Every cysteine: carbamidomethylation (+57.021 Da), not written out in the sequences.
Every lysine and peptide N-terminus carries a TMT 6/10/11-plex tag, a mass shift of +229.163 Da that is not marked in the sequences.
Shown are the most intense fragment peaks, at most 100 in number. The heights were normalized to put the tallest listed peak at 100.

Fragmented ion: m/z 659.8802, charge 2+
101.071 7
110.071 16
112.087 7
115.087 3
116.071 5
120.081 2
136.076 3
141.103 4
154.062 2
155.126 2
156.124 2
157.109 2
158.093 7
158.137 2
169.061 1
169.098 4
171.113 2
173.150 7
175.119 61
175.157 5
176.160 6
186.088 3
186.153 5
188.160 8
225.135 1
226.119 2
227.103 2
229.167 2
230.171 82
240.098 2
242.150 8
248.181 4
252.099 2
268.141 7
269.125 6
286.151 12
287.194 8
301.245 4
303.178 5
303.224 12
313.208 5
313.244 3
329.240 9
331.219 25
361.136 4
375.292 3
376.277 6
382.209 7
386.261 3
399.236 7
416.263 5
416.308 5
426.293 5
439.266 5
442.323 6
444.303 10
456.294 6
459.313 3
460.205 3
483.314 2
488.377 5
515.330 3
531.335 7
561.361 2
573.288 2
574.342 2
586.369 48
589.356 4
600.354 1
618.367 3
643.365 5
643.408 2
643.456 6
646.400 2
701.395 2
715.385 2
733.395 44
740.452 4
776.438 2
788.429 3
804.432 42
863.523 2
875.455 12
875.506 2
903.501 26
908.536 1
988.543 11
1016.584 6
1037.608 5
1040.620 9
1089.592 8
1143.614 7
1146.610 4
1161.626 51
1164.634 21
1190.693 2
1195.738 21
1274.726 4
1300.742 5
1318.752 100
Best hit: TISSDAVLQR (secure, 99%)
Calculated monoisotopic mass: 1317.7455 Da | Precursor error: +0.2 ppm | Explained intensity: 61% | Backbone bonds with an ion: 9 of 9 | Source protein: LLGL scribble cell polarity complex component 2 (LLGL2, Q6P1M3) | Location: 168-177 | Precursor neutral mass: 1317.746 Da
Assignments: precursor 1318.752; intact tag 230.171; y1 175.119; y5 586.369; b5 733.395; b6 804.432; b7 903.501; b1 331.219; y8 875.455; y2-NH3 286.151; a1 303.224; y9 988.543; b2 444.303; b3 531.335; imm(Q) 101.071; y1-NH3 158.093; y3-NH3 399.236; imm(R-NH3) 112.087; b8 1016.584; y2 303.178; y3 416.263; b2-H2O 426.293; a2 416.308; int. SSDA 361.136; y4 515.330; b4 618.367; y7 788.429; y1-H2O 157.109; y6 701.395; a6 776.438; b5-H2O 715.385; a7 875.506; b4-H2O 600.354

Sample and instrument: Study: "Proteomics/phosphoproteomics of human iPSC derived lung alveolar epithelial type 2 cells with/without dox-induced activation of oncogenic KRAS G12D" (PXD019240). The sample analysed here came from Homo sapiens. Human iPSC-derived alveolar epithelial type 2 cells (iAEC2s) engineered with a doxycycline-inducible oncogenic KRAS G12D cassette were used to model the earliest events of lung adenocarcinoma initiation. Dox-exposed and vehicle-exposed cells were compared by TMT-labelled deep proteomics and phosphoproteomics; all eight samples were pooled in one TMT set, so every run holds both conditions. The sample: strain: iPSC line with NKX2-1 GFP and SFTPC tdTomato reporters; material: iPSC-derived alveolar epithelial type 2 cells; genotype: doxycycline-inducible KRAS G12D in AAVS1; extract: whole proteome; tmt mix: doxycycline vs vehicle. Cleavage enzyme: trypsin. The mass spectrometer was Q Exactive HF-X. Fragments with a clear isotope pattern were recalculated as singly charged ions.